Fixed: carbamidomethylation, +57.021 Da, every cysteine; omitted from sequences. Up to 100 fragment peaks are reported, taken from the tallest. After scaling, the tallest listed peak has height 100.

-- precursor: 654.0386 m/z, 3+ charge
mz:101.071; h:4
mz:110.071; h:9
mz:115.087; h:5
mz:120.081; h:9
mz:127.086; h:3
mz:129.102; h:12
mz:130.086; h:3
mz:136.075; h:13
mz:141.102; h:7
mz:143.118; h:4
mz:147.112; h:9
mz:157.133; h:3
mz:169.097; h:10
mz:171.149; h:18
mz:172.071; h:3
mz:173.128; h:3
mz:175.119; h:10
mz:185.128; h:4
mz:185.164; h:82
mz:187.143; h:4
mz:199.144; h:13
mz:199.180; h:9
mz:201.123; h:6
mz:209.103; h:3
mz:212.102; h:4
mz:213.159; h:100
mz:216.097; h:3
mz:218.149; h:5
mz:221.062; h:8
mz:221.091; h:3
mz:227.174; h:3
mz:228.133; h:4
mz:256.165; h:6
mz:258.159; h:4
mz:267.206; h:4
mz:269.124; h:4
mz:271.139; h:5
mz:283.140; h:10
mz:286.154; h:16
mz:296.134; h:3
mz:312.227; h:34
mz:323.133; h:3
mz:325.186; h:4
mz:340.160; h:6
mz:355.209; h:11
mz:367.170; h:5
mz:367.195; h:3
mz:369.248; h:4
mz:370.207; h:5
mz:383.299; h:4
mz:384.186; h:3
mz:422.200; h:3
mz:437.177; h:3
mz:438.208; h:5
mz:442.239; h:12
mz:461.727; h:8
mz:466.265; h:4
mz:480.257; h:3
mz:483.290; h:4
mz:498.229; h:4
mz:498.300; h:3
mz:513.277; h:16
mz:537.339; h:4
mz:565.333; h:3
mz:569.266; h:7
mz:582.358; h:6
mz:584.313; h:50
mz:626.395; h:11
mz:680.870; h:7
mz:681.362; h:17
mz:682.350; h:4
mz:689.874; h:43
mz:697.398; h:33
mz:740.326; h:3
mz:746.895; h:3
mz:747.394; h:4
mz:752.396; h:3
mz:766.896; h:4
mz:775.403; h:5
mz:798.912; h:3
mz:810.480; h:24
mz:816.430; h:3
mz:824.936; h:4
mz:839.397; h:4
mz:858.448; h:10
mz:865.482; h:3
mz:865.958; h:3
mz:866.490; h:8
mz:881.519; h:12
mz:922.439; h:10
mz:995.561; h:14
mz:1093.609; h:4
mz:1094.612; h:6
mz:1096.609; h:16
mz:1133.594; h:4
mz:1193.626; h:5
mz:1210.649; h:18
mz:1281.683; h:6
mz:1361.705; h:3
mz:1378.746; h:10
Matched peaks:
110.071 immonium H
129.102 y1-H2O
130.086 y1-NH3
141.102 int PA-CO
147.112 y1
157.133 int AL-CO
169.097 int PA
171.149 int VV-CO
172.071 int GN
185.128 int AL
185.164 a2
199.144 int VV
199.180 int LI-CO
201.123 y2-NH3
209.103 int HA
212.102 int NP
213.159 b2
216.097 int NT
218.149 y2
227.174 int LI
256.165 int VVG
269.124 int GNP
271.139 int VGN
283.140 int NPA
296.134 int ASH
312.227 b3
340.160 int GNPA
355.209 y3
367.170 int AASH
369.248 int LVVG
370.207 int VVGN
384.186 int PANT
442.239 y4
498.229 int PANTN
513.277 y5
565.333 b6-NH3
569.266 int PANTNA
582.358 b6
584.313 y6
680.870 y14-H2O++
681.362 y14-NH3++
689.874 y14++
697.398 y7
746.895 y15++
747.394 y15++ 13C
766.896 y16-NH3++
775.403 y16++
810.480 y8
816.430 y17-NH3++
824.936 y17++
865.958 y18-NH3++
881.519 y9
995.561 y10
1096.609 y11
1133.594 b12-NH3
1193.626 y12-NH3
1210.649 y12
1281.683 y13
1361.705 y14-NH3
1378.746 y14
Assignment: VLVVGNPANTNALIAASHAK 0.99
Modified residues: none; Calculated monoisotopic mass: 1959.0902 Da; Mass error: +1.9 ppm; Intensity explained: 78%; Stretches of unproven order: V1-L2

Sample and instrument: Sample conditions: organism: Homo sapiens; material: ancient dental calculus; protein fraction: insoluble (GuHCl). The digestion used trypsin.